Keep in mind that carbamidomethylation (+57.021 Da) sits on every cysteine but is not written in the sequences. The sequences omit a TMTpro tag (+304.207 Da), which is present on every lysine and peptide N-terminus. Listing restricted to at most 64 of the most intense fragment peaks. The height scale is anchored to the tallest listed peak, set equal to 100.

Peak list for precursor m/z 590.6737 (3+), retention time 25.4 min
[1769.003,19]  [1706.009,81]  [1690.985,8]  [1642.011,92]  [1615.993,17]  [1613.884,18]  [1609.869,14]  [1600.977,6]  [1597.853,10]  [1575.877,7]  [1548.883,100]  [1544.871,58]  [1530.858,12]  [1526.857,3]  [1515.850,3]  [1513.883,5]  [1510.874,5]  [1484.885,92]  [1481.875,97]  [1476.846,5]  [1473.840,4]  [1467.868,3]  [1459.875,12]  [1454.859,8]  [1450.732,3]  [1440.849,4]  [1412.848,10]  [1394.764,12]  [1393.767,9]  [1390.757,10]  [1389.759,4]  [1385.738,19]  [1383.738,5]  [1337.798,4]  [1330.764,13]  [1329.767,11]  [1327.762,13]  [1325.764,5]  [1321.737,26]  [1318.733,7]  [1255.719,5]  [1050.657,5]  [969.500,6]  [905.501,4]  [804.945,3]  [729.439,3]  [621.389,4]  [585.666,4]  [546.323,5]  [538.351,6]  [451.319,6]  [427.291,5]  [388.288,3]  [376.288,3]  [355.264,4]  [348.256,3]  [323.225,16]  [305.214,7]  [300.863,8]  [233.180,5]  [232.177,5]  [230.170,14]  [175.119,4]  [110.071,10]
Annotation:
  305.21 cleaved tag
  451.32 y1
  538.35 y2
  621.39 y3-CH4SO
  969.50 y7-CH4SO
Top candidate: KGSGM[Oxidation]M[Oxidation]SK
ID confidence: high
Lower-ranked matches: none close
Modified residues: oxidation on M5 and oxidation on M6
Formula: C56[13C]21H135N13[15N]6O22S2
Monoisotopic mass: 1768.9997 Da
Share of listed intensity explained: 3%
Backbone bonds with an ion: 2 of 7
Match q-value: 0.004
Source protein: Calretinin (Calb2, P47728)
Location: 53-60

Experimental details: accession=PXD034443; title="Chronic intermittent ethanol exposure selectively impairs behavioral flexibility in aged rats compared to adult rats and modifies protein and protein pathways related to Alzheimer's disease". organism=Rattus norvegicus. Conditions of this sample: material: hippocampus; time: aged (70 weeks old at start); tmt mix: ethanol gavage and water gavage rats; fraction: 5. The proteins were cleaved with trypsin. Instrument used: Q Exactive HF.